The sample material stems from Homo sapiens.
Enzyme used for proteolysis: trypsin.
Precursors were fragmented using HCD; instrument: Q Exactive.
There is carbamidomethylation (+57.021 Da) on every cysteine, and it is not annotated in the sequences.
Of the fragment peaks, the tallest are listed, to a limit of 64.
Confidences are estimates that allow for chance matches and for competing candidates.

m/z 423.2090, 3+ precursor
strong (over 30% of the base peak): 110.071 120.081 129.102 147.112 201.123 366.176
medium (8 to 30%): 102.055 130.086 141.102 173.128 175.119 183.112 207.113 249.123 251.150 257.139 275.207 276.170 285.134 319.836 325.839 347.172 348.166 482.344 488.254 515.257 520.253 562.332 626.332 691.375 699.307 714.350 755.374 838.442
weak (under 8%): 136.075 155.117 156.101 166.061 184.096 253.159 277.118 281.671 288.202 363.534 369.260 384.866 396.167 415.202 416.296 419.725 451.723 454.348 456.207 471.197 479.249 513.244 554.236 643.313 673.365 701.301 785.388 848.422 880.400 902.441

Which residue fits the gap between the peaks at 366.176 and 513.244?
The residue matching the gap of 147.068 is phenylalanine (F), residue mass 147.068.

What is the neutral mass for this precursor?
The neutral mass is 1266.605 Da, from (m/z − 1.00728) × 3.

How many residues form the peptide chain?
Length: 10 residues.

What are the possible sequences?
DLHFEGM(ox)FKK [near certain]

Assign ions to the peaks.
imm E (102.055), imm H (110.071), imm F (120.081), y1-H2O (129.102), y1-NH3 (130.086), y1 (147.112), a2 (201.123), internal FE-CO (249.123), internal LH (251.150), internal HF-CO (257.139), y2 (275.207), internal FK (276.170), internal FE (277.118), internal HF (285.134), y8 3+ (347.172), b3-H2O (348.166), b3 (366.176), y9 3+ (384.866), y7-CH4SO 2+ (419.725), y7 2+ (451.723), internal HFEG (471.197), y8-CH4SO 2+ (488.254), b4 (513.244), y8 2+ (520.253), y5-CH4SO (562.332), y5 (626.332), y6-CH4SO (691.375), b6 (699.307), y6 (755.374), y7-CH4SO (838.442), y7 (902.441)